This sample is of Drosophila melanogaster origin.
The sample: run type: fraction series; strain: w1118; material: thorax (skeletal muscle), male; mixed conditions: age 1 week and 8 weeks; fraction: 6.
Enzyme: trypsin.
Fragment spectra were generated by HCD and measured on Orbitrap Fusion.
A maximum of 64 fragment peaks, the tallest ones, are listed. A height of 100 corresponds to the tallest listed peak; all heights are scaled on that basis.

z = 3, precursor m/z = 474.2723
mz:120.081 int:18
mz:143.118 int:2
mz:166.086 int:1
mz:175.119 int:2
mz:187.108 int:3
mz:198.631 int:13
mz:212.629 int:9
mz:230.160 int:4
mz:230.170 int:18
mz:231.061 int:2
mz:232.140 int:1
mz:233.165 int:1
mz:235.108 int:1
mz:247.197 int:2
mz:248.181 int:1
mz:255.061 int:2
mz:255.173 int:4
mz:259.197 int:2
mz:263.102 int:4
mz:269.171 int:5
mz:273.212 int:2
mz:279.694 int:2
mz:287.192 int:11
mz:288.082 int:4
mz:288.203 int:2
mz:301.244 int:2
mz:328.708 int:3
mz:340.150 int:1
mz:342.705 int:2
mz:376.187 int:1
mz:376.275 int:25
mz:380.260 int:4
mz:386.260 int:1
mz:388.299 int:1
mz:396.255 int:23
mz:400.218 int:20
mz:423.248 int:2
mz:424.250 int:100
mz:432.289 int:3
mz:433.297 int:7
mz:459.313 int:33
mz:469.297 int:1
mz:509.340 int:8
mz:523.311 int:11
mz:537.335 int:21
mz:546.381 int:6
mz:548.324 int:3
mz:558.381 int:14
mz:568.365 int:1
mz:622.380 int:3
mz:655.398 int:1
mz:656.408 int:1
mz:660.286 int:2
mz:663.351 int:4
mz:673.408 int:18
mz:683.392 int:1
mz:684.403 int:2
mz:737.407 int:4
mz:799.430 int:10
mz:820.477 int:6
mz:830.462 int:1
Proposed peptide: [+229.1629]-GHIFDVM[+15.9949]K[+229.1629]
Assignment confidence: almost certain
Formula: C59[13C]8H107N13[15N]2O16S | Calculated monoisotopic mass: 1419.7950 Da | Matched intensity: 80% | From protein: Malic enzyme (Men-b, E1JIZ4) | Species: Drosophila melanogaster | Measured neutral mass: 1419.795 Da | Residues the ladder does not order: none
Fragment assignments: 424.25 b2, 459.31 y2-CH4SO, 376.28 y1, 396.26 a2, 537.34 b3, 400.22 b5++, 120.08 immonium F, 673.41 y4-CH4SO, 230.17 cleaved tag, 558.38 y3-CH4SO, 523.31 y2, 287.19 b1, 799.43 b5, 212.63 b2++, 509.34 a3, 820.48 y5-CH4SO, 269.17 b3++, 263.10 int(FD), 737.41 y4, 622.38 y3, 684.40 b4, 342.71 b4++, 259.20 a1, 235.11 int(FD-CO), 376.19 int(IFD), 656.41 a4